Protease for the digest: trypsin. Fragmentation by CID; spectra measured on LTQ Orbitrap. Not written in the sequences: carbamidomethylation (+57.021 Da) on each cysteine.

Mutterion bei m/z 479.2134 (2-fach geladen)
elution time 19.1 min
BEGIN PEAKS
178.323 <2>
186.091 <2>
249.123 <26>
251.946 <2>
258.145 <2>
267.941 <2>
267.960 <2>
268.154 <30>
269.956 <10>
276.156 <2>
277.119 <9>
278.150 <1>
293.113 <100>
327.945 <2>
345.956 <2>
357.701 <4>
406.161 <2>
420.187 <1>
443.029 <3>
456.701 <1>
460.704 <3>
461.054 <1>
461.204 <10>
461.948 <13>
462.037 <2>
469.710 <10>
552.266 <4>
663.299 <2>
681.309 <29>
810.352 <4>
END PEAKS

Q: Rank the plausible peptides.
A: FEEFEEK
Match probability: 99%

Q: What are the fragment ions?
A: 249.123 [a2], 258.145 [y2-H2O], 276.156 [y2], 277.119 [b2], 406.161 [b3], 552.266 [y4], 663.299 [y5-H2O], 681.309 [y5], 810.352 [y6]

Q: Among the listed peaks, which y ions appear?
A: y2, y4, y5 and y6.